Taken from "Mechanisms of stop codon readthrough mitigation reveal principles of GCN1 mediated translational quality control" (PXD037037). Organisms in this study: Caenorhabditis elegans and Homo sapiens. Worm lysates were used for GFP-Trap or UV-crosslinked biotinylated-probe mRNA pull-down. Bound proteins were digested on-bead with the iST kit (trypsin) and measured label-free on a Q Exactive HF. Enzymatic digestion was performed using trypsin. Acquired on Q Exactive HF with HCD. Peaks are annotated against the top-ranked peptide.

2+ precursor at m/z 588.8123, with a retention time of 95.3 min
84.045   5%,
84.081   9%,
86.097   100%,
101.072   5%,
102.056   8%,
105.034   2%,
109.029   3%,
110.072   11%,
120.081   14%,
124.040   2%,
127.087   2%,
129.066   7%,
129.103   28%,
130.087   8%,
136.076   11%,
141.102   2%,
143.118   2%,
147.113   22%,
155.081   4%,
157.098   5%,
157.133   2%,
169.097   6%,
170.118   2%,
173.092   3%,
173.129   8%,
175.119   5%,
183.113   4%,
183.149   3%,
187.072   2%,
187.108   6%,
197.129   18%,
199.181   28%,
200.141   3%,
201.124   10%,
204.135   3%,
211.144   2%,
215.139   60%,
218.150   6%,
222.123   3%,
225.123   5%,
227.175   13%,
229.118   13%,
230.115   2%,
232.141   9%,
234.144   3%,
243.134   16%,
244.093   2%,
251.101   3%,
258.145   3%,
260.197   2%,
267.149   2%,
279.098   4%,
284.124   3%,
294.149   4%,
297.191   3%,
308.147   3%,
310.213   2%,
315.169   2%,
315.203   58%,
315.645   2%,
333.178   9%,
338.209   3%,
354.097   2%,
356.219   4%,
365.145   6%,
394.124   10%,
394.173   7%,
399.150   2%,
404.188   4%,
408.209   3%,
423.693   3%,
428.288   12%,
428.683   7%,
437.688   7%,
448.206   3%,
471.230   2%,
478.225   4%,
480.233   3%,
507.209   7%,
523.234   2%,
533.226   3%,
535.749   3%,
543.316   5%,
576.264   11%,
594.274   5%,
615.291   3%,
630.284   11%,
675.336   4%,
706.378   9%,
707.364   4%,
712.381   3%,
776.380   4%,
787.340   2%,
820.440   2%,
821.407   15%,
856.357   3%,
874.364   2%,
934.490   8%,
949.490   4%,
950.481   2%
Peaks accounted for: 147.11 = y1 +K | 218.15 = y2 +A | 315.20 = y3 +P | 428.29 = y4 +L | 543.32 = y5 +D | 706.38 = y6 +Y | 821.41 = y7 +D | 934.49 = y8 +I | 243.13 = b2 +EI | 356.22 = b3 +I | 129.10 = y1-H2O | 130.09 = y1-NH3 | 200.14 = y2-H2O | 201.12 = y2-NH3 | 297.19 = y3-H2O | 225.12 = b2-H2O | 338.21 = b3-H2O | 102.06 = a1 | 215.14 = a2 | 141.10 = int PA-CO | 169.10 = int PA | 183.15 = int LP-CO | 199.18 = int II-CO | 211.14 = int LP | 227.18 = int II | 229.12 = int ID | 251.10 = int DY-CO | 279.10 = int DY | 394.12 = int DYD | 507.21 = int IDYD | 84.05 = immonium E-H2O | 84.08 = immonium K-NH3 | 86.10 = immonium L/I | 136.08 = immonium Y
Sequence: EIIDYDLPAK
Estimated probability: 99%
Modified residues: none
Calculated mass: 1175.6074 Da
Mass error: +2.2 ppm
Bond coverage: 8 of 9
Protein: Mammalian cell Death Associated Protein related (dap-1, Q22850)
Protein's organism: Caenorhabditis elegans
Measured neutral mass: 1175.610 Da
Stretches of unproven order: E1-I2